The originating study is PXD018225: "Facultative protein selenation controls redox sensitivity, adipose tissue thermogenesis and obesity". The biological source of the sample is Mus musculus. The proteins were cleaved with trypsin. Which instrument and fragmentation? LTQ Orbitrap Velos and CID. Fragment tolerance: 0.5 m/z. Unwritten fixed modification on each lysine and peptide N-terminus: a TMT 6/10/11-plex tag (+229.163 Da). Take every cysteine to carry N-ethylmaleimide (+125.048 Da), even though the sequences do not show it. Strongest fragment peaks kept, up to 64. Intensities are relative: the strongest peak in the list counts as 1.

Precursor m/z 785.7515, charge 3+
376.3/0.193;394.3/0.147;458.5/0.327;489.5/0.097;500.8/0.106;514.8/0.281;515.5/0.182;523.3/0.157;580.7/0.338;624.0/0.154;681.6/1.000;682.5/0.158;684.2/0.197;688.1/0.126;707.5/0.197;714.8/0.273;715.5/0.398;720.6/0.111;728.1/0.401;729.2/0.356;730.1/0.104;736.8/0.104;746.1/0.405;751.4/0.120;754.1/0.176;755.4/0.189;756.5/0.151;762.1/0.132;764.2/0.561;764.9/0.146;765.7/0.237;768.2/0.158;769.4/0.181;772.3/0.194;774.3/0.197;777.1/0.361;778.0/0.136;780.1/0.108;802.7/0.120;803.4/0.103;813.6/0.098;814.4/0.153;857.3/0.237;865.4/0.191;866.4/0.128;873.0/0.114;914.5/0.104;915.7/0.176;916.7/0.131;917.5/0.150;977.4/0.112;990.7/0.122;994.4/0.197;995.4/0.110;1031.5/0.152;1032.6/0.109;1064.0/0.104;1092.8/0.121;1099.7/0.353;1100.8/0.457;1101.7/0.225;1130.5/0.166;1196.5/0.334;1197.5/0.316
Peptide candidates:
- KAEQLMSDENCFK | confident
Modifications: only the fixed ones
Theoretical neutral mass: 2354.2219 Da
Backbone bonds with an ion: 10 of 12
From protein: Paired amphipathic helix protein Sin3a (Sin3a, Q60520)
Location: 1054-1066
Observed mass: 2354.233 Da
Order not fixed by the main ion series: K1-E3
Assignments: 681.6: b8 2+, 746.1: b9 2+, 580.7: b6 2+, 1196.5: y7, 458.5: b4 2+, 1197.5: y7 13C, 514.8: b5 2+, 994.4: y5, 376.3: y1, 865.4: y4, 769.4: b3-H2O, 915.7: b4, 523.3: y2, 624.0: b7 2+, 394.3: b3 2+, 916.7: b4 13C, 866.4: y4 13C, 990.7: b12 2+, 751.4: y3, 977.4: y5-NH3, 995.4: y5 13C